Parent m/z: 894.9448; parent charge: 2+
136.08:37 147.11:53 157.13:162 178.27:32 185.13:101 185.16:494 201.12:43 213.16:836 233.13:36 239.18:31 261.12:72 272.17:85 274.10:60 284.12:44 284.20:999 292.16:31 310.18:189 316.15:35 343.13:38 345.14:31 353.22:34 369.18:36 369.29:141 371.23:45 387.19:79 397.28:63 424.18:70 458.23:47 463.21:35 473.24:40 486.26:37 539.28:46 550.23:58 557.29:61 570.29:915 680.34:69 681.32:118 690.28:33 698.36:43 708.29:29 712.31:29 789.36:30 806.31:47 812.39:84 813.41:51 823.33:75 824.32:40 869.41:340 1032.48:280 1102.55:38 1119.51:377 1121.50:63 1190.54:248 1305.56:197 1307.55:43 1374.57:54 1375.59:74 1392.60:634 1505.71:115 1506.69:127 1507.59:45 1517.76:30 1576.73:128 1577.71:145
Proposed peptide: LVAISDASYGNQPYYK
Probability correct: 50%
Lower-ranked matches: IVAISDASYGNQPYYK, 50%
I/L variants: identical fragment masses.
Precursor neutral mass: 1787.875 Da
Peak annotations (best match): imm. Y 136.08, y1 147.11, int(AI-CO) 157.13, int(AI) 185.13, a2 185.16, int(IS) 201.12, b2 213.16, int(PY) 261.12, int(SDA) 274.10, b3 284.20, y2-H2O 292.16, y2 310.18, a4 369.29, int(VAIS) 371.23, int(AISD) 387.19, b4 397.28, int(PYY) 424.18, y3 473.24, y4 570.29, y5-NH3 681.32, y5 698.36, y6 812.39, y7 869.41, y8 1032.48, y9 1119.51, y10 1190.54, y11 1305.56, y12-NH3 1375.59, y12 1392.60, y13 1505.71, y14 1576.73

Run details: Conditions of this sample: organism: Saccharomyces cerevisiae. Proteolysis was carried out with trypsin. Fragmentation: HCD.